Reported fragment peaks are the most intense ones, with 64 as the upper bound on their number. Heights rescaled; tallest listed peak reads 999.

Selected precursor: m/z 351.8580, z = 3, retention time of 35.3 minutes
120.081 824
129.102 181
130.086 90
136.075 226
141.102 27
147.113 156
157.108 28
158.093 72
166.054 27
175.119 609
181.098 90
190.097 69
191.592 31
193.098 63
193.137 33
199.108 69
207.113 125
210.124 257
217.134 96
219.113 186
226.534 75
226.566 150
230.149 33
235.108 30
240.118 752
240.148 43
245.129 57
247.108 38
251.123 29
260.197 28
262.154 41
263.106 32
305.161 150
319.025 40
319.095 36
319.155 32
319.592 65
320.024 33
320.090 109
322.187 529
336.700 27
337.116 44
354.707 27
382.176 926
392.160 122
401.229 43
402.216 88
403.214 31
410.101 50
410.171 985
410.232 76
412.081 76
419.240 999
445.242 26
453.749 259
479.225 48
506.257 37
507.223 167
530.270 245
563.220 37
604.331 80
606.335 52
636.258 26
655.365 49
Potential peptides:
1) FSFNVQRR 0.90
Calculated monoisotopic mass: 1052.5516 Da; Error: +0.6 ppm; Share of listed intensity explained: 30%; Bonds covered: 4 of 7; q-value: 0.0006; Protein match: Metalloendopeptidase-like membrane protein (Ferpe_0361, H9UAF8); Location: 330-337; Protein's organism: Fervidobacterium pennivorans; Measured neutral mass: 1052.552 Da
Peak identities: Imm-F = 120.081, y1-H2O = 157.108, y1-NH3 = 158.093, y1 = 175.119, a2 = 207.113, b2 = 235.108, y5 2+ = 336.700, b3 = 382.176, y6 2+ = 410.232, y7 2+ = 453.749, y5-NH3 = 655.365

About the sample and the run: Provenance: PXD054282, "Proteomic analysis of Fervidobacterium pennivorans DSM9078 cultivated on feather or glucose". The sample was sourced from Fervidobacterium pennivorans DSM 9078. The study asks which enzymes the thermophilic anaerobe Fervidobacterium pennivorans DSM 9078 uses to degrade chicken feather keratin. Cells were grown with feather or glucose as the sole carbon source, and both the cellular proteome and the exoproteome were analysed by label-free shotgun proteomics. Sample conditions: strain: DSM 9078; genome: CP003260. The sample was digested using trypsin. Note that the instrument was Orbitrap Exploris 480.